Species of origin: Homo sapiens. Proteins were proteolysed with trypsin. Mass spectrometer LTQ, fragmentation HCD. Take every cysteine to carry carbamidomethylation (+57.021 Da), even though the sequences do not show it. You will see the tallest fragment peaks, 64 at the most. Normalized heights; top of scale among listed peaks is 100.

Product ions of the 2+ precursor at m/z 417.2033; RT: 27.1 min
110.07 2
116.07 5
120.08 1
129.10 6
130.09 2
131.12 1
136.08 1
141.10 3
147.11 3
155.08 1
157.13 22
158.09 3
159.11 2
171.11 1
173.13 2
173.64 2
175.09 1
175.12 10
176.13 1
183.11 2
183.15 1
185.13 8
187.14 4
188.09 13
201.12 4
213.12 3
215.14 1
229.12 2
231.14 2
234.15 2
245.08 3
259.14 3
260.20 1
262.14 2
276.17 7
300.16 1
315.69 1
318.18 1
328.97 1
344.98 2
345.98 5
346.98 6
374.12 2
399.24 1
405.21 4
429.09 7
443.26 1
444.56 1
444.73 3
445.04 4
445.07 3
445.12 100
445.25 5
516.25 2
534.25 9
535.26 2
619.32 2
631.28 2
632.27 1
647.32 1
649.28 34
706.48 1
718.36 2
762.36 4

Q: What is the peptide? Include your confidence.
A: ALDEETR
Confidence in the match: secure
Next best: none close

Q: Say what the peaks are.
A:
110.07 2 ?
116.07 5 ?
120.08 1 ?
129.10 6 ?
130.09 2 ?
131.12 1 ?
136.08 1 ?
141.10 3 ?
147.11 3 ?
155.08 1 ?
157.13 22 a2
158.09 3 y1-NH3
159.11 2 ?
171.11 1 ?
173.13 2 ?
173.64 2 ?
175.09 1 ?
175.12 10 y1
176.13 1 ?
183.11 2 ?
183.15 1 ?
185.13 8 b2
187.14 4 ?
188.09 13 ?
201.12 4 ?
213.12 3 ?
215.14 1 ?
229.12 2 ?
231.14 2 ?
234.15 2 ?
245.08 3 ?
259.14 3 y2-NH3
260.20 1 ?
262.14 2 ?
276.17 7 y2
300.16 1 ?
315.69 1 ?
318.18 1 ?
328.97 1 ?
344.98 2 ?
345.98 5 ?
346.98 6 ?
374.12 2 ?
399.24 1 ?
405.21 4 y3
429.09 7 ?
443.26 1 ?
444.56 1 ?
444.73 3 ?
445.04 4 ?
445.07 3 ?
445.12 100 ?
445.25 5 ?
516.25 2 ?
534.25 9 y4
535.26 2 ?
619.32 2 ?
631.28 2 ?
632.27 1 ?
647.32 1 ?
649.28 34 y5
706.48 1 ?
718.36 2 ?
762.36 4 y6